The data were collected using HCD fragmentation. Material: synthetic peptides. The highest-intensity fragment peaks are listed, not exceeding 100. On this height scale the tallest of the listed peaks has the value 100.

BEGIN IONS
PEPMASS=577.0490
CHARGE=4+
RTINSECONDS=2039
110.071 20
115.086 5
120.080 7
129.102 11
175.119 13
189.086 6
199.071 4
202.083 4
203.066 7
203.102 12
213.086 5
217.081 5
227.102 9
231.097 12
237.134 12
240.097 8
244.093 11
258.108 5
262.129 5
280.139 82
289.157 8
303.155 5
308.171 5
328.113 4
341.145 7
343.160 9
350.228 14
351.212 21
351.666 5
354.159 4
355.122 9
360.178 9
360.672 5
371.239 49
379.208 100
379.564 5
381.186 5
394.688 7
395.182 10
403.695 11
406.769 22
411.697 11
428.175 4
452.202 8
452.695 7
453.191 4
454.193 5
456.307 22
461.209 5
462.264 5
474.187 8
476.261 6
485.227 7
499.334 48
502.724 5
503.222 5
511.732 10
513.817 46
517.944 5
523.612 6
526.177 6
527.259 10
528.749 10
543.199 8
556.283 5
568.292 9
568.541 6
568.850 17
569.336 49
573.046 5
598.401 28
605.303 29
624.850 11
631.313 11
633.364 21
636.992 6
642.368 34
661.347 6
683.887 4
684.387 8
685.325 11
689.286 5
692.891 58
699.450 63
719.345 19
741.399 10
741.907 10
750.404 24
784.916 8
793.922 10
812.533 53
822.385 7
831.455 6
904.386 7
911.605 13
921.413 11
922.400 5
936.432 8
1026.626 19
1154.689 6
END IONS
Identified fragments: Imm-H (110.071), a2 (115.086), y1 (175.119), int DT-CO (189.086), int DT-H2O (199.071), int NS (202.083), int SD (203.066), int TE-CO (203.102), int TE-H2O (213.086), int DT (217.081), int PE (227.102), int TE (231.097), int HV (237.134), int EQ-H2O (240.097), int EN (244.093), int EQ (258.108), b3-H2O (262.129), b3 (280.139), b6^2 (303.155), int AHV (308.171), int PEN (341.145), int QDV (343.160), y6^2 (350.228), a4 (351.212), b7-NH3^2 (351.666), b7^2 (360.178), y3 (371.239), b4 (379.208), b8-H2O^2 (394.688), b8-NH3^2 (395.182), b8^2 (403.695), y7^2 (406.769), int PENS (428.175), b9-H2O^2 (452.202), b9-NH3^2 (452.695), y8^2 (456.307), b9^2 (461.209), y12^3 (462.264), b5 (476.261), y4 (499.334), b10-H2O^2 (502.724), b10-H2O^2 M+1 (503.222), b10^2 (511.732), y9^2 (513.817), y10-NH3^2 (569.336), y5 (598.401), b6 (605.303), y11-H2O^2 (633.364), y11^2 (642.368), y12-H2O^2 (683.887), b13-NH3^2 (689.286), y12^2 (692.891), y6 (699.450), b7 (719.345), y13-H2O^2 (741.399), y13-H2O^2 M+1 (741.907), y13^2 (750.404), y14-H2O^2 (784.916), y14^2 (793.922), y7 (812.533), b9-NH3 (904.386), y8 (911.605), b9 (921.413), y9 (1026.626), y10 (1154.689)
Sequences that fit:
#1 AAHVPENSDTEQDVLTVKPVR	0.99
Mods: none; Molecular formula: C98H161N29O35; Calculated mass: 2304.1710 Da; Matched intensity: 82%; Bonds covered: 17 of 20; Order not shown by the fragments: A1-H3, P19-V20